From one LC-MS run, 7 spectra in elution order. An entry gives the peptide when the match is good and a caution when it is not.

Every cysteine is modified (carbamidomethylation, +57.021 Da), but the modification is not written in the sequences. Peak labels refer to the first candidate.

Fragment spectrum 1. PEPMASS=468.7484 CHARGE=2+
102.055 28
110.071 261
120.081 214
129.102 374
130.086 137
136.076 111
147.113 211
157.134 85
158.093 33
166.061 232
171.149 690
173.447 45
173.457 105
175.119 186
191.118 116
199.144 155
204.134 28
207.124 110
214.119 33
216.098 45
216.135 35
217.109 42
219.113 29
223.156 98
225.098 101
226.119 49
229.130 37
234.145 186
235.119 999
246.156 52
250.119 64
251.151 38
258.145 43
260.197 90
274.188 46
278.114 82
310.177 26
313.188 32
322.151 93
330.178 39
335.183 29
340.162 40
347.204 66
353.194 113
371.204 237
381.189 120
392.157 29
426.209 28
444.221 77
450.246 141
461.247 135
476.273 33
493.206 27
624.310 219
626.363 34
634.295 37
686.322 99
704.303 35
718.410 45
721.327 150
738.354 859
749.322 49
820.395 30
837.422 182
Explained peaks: {"imm. Y": 136.076, "y1-NH3": 158.093, "a2": 171.149, "y1": 175.119, "b2": 199.144, "y2-NH3": 229.130, "y2": 246.156, "b3": 313.188, "y3-NH3": 330.178, "y3": 347.204, "internal NYN": 392.157, "y4-NH3": 444.221, "y4": 461.247, "internal NYNT": 493.206, "y5": 624.310, "y6-NH3": 721.327, "y6": 738.354, "y7-NH3": 820.395, "y7": 837.422}
Candidate: VVNYNTAR, probability 99%
Mods: none
Monoisotopic mass: 935.4825 Da
Intensity explained: 38%

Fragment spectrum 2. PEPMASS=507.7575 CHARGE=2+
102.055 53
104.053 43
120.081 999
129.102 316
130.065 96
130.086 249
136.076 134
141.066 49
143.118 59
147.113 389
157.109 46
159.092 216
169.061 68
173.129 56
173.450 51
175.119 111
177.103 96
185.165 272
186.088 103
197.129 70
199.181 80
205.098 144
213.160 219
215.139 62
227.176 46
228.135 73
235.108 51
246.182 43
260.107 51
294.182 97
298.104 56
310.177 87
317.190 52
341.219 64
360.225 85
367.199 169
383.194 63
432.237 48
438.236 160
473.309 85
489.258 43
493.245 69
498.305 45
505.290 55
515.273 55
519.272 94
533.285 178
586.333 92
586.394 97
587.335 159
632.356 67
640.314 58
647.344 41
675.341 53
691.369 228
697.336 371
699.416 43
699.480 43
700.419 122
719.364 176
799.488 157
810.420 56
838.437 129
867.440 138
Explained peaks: {"imm. M": 104.053, "imm. F": 120.081, "y1-H2O": 129.102, "y1-NH3": 130.086, "imm. Y": 136.076, "y1": 147.113, "a2": 177.103, "b2": 205.098, "internal GIG": 228.135, "internal GMA": 260.107, "y2": 310.177, "y3": 367.199, "y4": 438.236, "y6": 640.314, "y7": 697.336, "y8": 810.420, "y9": 867.440}
Candidate: FGIGMAAGYK, probability 99%
Mods: none
Monoisotopic mass: 1013.5004 Da
Intensity explained: 45%

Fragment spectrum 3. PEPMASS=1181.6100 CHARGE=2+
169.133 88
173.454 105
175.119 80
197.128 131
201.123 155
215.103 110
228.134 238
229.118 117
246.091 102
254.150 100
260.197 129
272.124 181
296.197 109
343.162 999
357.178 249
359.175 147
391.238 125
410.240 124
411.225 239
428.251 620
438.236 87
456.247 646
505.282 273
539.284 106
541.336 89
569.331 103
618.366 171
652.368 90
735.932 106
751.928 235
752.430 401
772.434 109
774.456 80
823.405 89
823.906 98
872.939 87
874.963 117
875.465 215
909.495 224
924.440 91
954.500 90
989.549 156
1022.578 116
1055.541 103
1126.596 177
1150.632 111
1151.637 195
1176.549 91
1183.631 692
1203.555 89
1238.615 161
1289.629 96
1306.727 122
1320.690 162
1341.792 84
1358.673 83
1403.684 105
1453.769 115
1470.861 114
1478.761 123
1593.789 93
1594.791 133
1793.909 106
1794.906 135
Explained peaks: {"internal TV": 201.123, "internal VD": 215.103, "b3": 228.134, "internal DI": 229.118, "internal NM": 246.091, "y2": 260.197, "internal GVD": 272.124, "b4": 343.162, "internal INM": 359.175, "y3": 391.238, "a5": 428.251, "b5-H2O": 438.236, "b5": 456.247, "y4": 505.282, "a6": 541.336, "b6": 569.331, "y5": 618.366, "b7-H2O": 652.368, "y7": 774.456, "b17^2": 823.405, "b17^2 iso1": 823.906, "b18^2": 872.939, "y9": 989.549, "y10": 1126.596, "y11": 1183.631, "y12": 1320.690, "y14": 1478.761, "y15": 1593.789, "y15 iso1": 1594.791, "y17": 1793.909, "y17 iso1": 1794.906}
Candidate: AGVDIITVDSAHGHSQGVINMIK, probability 99%
Mods: none
Monoisotopic mass: 2361.2111 Da
Intensity explained: 59%

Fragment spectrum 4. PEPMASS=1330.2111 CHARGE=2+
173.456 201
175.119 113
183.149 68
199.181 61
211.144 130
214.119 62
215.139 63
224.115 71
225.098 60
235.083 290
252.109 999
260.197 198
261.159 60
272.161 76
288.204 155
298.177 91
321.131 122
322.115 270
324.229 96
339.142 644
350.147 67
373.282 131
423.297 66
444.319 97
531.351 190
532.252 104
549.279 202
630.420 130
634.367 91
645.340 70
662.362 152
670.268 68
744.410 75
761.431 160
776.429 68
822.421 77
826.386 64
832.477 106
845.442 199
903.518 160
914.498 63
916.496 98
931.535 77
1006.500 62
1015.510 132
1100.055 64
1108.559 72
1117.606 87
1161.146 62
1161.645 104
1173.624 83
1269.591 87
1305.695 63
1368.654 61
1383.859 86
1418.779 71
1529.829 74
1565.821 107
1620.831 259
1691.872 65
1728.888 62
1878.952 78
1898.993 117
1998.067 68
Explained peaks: {"internal PL-CO": 183.149, "internal PL": 211.144, "a2": 224.115, "internal HS": 225.098, "b2-NH3": 235.083, "b2": 252.109, "y2": 260.197, "internal FI": 261.159, "internal IAS": 272.161, "internal SPL": 298.177, "b3-H2O": 321.131, "b3-NH3": 322.115, "internal PLI": 324.229, "b3": 339.142, "y3": 373.282, "internal PLIV": 423.297, "y4": 444.319, "y5": 531.351, "b5-NH3": 532.252, "b5": 549.279, "y6": 630.420, "a6": 634.367, "b6-NH3": 645.340, "b6": 662.362, "b7-NH3": 744.410, "b7": 761.431, "b15^2": 822.421, "y8": 832.477, "y9": 903.518, "b9": 931.535, "b19-H2O^2": 1006.500, "b19^2": 1015.510, "b21-NH3^2": 1100.055, "b21^2": 1108.559, "b11": 1117.606, "y22^2": 1161.146, "y22^2 iso1": 1161.645, "y16": 1728.888, "y18": 1898.993, "y19": 1998.067}
Candidate: NHSPLIVGLGEHQNFIASDVSAILK, probability 99%
Mods: none
Monoisotopic mass: 2658.4129 Da
Intensity explained: 72%

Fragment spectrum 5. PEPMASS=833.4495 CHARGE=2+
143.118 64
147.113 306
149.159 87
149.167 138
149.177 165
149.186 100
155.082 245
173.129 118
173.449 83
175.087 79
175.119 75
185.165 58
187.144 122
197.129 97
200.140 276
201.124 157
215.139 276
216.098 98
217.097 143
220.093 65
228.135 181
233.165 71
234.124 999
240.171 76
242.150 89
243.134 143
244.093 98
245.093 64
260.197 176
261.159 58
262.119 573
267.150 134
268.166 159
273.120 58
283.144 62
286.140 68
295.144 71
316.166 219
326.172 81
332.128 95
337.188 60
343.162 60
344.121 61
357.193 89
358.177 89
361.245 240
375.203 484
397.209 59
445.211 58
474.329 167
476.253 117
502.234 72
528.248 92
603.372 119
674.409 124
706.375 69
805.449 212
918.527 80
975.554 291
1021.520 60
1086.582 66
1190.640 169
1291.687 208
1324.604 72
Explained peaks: {"y1": 147.113, "internal LT-CO": 187.144, "internal LT-H2O": 197.129, "internal LT": 215.139, "internal SQ": 216.098, "internal FL-CO": 233.165, "a2": 234.124, "internal EI": 243.134, "b2-NH3": 245.093, "y2": 260.197, "internal FL": 261.159, "b2": 262.119, "internal SQG": 273.120, "internal MAE": 332.128, "b3-H2O": 357.193, "b3-NH3": 358.177, "y3": 361.245, "b3": 375.203, "internal IMAE": 445.211, "y4": 474.329, "b4": 476.253, "y5": 603.372, "y6": 674.409, "y7": 805.449, "y8": 918.527, "y9": 975.554, "y10-NH3": 1086.582, "y11": 1190.640, "y12": 1291.687}
Candidate: NFLTSQGIMAEITIK, probability 99%
Mods: none
Monoisotopic mass: 1664.8807 Da
Intensity explained: 60%

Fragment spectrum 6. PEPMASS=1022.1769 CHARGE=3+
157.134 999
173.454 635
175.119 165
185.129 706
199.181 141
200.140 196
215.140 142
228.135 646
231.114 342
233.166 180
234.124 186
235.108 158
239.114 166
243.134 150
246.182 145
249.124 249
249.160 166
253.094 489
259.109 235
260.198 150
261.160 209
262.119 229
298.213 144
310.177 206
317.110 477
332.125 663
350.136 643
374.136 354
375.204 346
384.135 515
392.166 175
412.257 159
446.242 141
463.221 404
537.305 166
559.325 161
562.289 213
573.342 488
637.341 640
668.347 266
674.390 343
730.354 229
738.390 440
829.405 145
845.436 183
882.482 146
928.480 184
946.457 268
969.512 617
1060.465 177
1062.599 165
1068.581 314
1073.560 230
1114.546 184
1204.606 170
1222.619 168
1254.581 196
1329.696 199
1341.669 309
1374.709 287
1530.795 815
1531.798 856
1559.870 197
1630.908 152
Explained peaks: {"a2": 157.134, "b2": 185.129, "y2": 246.182, "b3": 298.213, "b4": 412.257, "b5": 559.325, "y5-CH4SO": 573.342, "y5": 637.341, "y6-CH4SO": 674.390, "y6": 738.390, "y12-CH4SO": 1374.709}
Candidate: AIINFMLDVHTLEEGYTEHITPFM(+15.99)VK, probability 45%; or ALINFMLDVHTLEEGYTEHITPFM(+15.99)VK, probability 45%
The sequence fits with Ile and with Leu.

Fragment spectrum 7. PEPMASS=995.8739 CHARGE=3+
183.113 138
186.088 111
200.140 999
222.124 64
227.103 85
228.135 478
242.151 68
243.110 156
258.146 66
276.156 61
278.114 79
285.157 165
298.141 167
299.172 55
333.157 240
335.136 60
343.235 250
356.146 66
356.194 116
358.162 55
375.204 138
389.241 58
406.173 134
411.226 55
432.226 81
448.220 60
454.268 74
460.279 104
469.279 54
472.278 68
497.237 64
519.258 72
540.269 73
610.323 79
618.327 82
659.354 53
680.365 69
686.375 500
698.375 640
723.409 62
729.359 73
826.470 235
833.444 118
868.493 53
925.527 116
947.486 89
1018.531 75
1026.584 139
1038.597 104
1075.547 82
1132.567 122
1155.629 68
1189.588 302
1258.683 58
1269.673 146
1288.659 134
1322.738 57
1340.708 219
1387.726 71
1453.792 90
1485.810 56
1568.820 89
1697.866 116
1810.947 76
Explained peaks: {"internal QG": 186.088, "a2": 200.140, "internal PE": 227.103, "b2": 228.135, "internal LQ": 242.151, "internal GAN": 243.110, "y2-H2O": 258.146, "y2": 276.156, "internal NY": 278.114, "b3": 285.157, "internal PEA": 298.141, "internal LQG": 299.172, "internal ANF": 333.157, "internal GNY": 335.136, "y3": 389.241, "internal PEAL": 411.226, "internal IGNY": 448.220, "y4": 460.279, "b6-NH3": 497.237, "internal PEALE": 540.269, "b7-NH3": 610.323, "y6": 686.375, "b8-NH3": 723.409, "y7": 833.444, "b9": 868.493, "y8": 947.486, "y9": 1018.531, "b11": 1038.597, "y10": 1075.547, "y11": 1132.567, "y12": 1189.588, "y13": 1288.659, "b14": 1322.738, "y14": 1387.726, "b15": 1485.810}
Candidate: NIGTAGLLQGIIGNYIVVGGGANFPEALEK, probability 99%
Mods: none
Monoisotopic mass: 2984.5971 Da
Intensity explained: 59%

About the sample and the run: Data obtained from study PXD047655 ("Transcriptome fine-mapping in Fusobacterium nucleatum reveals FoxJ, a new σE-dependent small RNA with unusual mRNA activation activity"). Organism(s): Fusobacterium nucleatum subsp. nucleatum ATCC 23726. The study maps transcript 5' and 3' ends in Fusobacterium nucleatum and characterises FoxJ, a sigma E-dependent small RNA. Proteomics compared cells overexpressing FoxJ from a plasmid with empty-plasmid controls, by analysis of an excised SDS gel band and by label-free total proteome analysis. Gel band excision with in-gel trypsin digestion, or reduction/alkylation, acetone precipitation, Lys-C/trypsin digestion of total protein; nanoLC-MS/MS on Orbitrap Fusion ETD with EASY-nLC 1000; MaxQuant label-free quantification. Sample conditions: strain: ATCC 23726; material: cells; genome: NZ_CP028109.1. Proteins were digested with trypsin. Fragmentation by HCD; spectra measured on Orbitrap Fusion.